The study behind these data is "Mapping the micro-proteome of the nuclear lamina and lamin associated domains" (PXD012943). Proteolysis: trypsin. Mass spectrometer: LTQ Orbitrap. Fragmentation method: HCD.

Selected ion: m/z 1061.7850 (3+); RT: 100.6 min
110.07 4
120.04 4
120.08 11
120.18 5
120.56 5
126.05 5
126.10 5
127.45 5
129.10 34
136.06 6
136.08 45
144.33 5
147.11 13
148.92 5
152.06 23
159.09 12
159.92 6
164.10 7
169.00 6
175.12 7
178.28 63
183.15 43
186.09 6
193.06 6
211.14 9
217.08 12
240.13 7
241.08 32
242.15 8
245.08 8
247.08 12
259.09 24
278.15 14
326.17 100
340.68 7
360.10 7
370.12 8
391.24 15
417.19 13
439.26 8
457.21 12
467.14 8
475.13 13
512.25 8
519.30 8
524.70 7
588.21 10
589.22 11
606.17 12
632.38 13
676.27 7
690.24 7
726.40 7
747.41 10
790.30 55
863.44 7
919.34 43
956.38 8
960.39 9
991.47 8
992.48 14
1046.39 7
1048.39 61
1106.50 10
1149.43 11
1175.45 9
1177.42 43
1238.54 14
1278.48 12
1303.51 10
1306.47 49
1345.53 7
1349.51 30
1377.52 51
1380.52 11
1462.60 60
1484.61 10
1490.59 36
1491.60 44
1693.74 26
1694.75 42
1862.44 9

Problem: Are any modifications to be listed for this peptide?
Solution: Negative.

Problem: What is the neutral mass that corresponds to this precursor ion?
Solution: Multiplying (m/z − 1.00728) by 3 gives a neutral mass of 3182.333 Da.

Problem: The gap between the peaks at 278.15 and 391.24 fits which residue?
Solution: Between the peaks lies a gap of 113.09, matching leucine or isoleucine (L/I), for which the residue mass is 113.08.

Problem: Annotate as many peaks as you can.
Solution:
ion	m/z
y1+	147.11
y2+	278.15
y3+	391.24
y4+	519.30
y5+	632.38
y6+	747.41
y8+	991.47
y9+	1106.50
y14+	1693.74
b3+	417.19
b6+	790.30
b7+	919.34
b8+	1048.39
b8++	524.70
b9+	1177.42
b9++	589.22
b10+	1306.47
b11+	1377.52
b12+	1490.59
y1-H2O+	129.10
y11-NH3++	676.27
a9+	1149.43
a10+	1278.48
a11+	1349.51
a12+	1462.60
internal-PLD	326.17
internal-DED	360.10
internal-LPLD	439.26
internal-PLDM	457.21
internal-DEDD	475.13
b12+ 13C	1491.60
y14+ 13C	1694.75

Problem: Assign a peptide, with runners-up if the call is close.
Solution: MEREEDEEEEALPLDMMDEDDLQLMK
Match confidence: 0.99

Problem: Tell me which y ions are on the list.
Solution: y1, y2, y3, y4, y5, y6, y8, y9 and y14.